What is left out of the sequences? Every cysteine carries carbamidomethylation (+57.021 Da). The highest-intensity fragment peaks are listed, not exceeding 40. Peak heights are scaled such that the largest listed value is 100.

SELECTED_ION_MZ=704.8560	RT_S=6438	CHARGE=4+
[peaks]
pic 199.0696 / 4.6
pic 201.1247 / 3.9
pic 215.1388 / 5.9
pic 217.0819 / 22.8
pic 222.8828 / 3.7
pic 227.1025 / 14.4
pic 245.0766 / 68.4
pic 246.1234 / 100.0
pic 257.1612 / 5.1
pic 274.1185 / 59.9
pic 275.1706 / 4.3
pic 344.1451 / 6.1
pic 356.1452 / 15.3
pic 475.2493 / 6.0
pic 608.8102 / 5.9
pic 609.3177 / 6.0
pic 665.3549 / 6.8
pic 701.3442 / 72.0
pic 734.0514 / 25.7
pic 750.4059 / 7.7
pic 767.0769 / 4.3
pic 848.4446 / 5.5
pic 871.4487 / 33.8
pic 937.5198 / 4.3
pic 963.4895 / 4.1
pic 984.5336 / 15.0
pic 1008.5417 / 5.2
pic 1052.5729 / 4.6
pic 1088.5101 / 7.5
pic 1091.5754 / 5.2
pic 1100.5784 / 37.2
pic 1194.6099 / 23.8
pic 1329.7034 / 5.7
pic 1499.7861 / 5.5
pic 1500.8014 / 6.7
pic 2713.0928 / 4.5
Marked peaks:
| m/z | ion |
|---|---|
| 275.1706 | y2 |
| 475.2493 | y4 |
| 701.3442 | y6 |
| 871.4487 | y8 |
| 984.5336 | y9 |
| 1100.5784 | y19++ |
| 734.0514 | y19+++ |
| 767.0769 | y20+++ |
| 274.1185 | b2 |
| 257.1612 | y2-H2O |
| 1091.5754 | y19-H2O++ |
| 246.1234 | a2 |
| 217.0819 | int DE-CO |
| 227.1025 | int PE |
| 245.0766 | int DE |
| 344.1451 | int DEV |
| 356.1452 | int PEE |
Best candidate: SWDEVPEEIKQTFDKLGIPEAEQK
Reliability: highly likely
Theoretical neutral mass: 2815.3916 Da | Mass error: +1.2 ppm | Backbone bonds with an ion: 8 of 23 | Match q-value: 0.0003 | Precursor neutral mass: 2815.395 Da

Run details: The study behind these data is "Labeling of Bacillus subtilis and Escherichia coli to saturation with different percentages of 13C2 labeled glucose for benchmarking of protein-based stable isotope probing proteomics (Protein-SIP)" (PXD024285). Species listed for the study: Escherichia coli and Bacillus subtilis subsp. subtilis 6051-HGW. The sample: strain: ATCC 6051; material: cells; medium: Bacillus minimal medium with glucose; treatment: glucose-2-13C labeling; dose: 0% 13C2 glucose (natural abundance). The digesting enzyme was trypsin. Instrument: Q Exactive Plus, HCD.